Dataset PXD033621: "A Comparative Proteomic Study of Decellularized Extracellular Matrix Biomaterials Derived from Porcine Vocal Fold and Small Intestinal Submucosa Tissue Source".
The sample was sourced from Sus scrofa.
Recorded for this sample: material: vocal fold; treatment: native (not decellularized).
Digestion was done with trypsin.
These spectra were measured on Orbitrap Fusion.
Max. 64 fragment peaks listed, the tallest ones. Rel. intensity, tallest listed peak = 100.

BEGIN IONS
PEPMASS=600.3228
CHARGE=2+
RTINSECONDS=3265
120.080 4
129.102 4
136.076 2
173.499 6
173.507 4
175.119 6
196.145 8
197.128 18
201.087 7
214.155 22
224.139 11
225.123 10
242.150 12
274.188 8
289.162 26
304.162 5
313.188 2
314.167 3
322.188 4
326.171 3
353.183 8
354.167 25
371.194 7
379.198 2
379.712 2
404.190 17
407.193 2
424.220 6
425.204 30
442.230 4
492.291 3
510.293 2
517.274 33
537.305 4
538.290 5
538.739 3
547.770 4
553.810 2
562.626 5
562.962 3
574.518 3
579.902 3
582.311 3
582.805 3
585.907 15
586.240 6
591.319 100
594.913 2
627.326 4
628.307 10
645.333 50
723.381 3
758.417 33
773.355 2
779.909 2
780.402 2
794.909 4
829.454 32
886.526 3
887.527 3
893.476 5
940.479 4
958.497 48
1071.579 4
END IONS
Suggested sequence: QLEALQLDGGR (0.99)
Molecular formula: C50H86N16O18 | Monoisotopic mass: 1198.6306 Da | Bond coverage: 9 of 10 | Stretches of unproven order: none
Explained peaks: y1 at 175.119; internal EA at 201.087; a2 at 214.155; b2-H2O at 224.139; b2-NH3 at 225.123; b2 at 242.150; y3 at 289.162; internal ALQ at 313.188; y6-H2O²⁺ at 314.167; b3-H2O at 353.183; b3-NH3 at 354.167; b3 at 371.194; y7²⁺ at 379.712; y4 at 404.190; b4-H2O at 424.220; b4-NH3 at 425.204; b4 at 442.230; y5 at 517.274; b5-H2O at 537.305; b5-NH3 at 538.290; precursor-H2O²⁺ at 591.319; y6-H2O at 627.326; y6-NH3 at 628.307; y6 at 645.333; y7 at 758.417; y8 at 829.454; b8-H2O at 893.476; y9-H2O at 940.479; y9 at 958.497; y10 at 1071.579